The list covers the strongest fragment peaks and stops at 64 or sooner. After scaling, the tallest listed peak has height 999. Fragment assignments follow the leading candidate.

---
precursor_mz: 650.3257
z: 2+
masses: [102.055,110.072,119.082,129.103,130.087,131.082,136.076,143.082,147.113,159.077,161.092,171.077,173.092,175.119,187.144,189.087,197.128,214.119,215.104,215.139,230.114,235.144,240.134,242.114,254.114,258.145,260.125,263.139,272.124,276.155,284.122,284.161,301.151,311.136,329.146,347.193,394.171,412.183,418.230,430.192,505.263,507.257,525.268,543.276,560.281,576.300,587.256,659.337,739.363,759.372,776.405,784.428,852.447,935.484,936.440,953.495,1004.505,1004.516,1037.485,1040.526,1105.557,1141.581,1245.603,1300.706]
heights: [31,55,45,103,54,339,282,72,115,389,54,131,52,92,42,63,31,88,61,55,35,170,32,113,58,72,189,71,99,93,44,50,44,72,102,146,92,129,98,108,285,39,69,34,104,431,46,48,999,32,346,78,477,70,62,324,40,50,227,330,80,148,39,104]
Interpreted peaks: y1 = 147.113; y2 = 276.155; y3 = 347.193; y4 = 418.230; y5 = 505.263; y6 = 576.300; y7 = 739.363; y8 = 852.447; y9 = 953.495; y10 = 1040.526; y11 = 1141.581; b2 = 159.077; b3 = 260.125; y1-H2O = 129.103; y1-NH3 = 130.087; y2-H2O = 258.145; y9-H2O = 935.484; b3-H2O = 242.114; b4-H2O = 329.146; b5-H2O = 430.192; b6-H2O = 543.276; a2 = 131.082; internal AA = 143.082; internal TS-CO = 161.092; internal TS-H2O = 171.077; internal AT = 173.092; internal TL-CO = 187.144; internal TS = 189.087; internal TL-H2O = 197.128; internal TL = 215.139; internal ASA = 230.114; internal AAE-H2O = 254.114; internal AAE = 272.124; internal ASAA = 301.151; immonium E = 102.055; immonium Y = 136.076
Candidates, best first:
* SATSTLYASAAEK	high, 99%
Theoretical neutral mass: 1298.6354 Da | Mass error: +1.1 ppm | Share of listed intensity explained: 72% | Cleavages seen: 11 of 12 | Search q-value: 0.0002 | Taxon: Trypanosoma brucei | Measured neutral mass: 1298.637 Da

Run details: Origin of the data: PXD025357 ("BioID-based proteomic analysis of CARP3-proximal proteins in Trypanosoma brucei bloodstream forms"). The sample analysed here came from Trypanosoma brucei. Sample conditions: material: cells; time: bloodstream form. The protease here was trypsin. Measurements were performed with Q Exactive as the instrument. These are deconvoluted peaks, so an ion of higher charge, the precursor included, can appear at its 1+ m/z.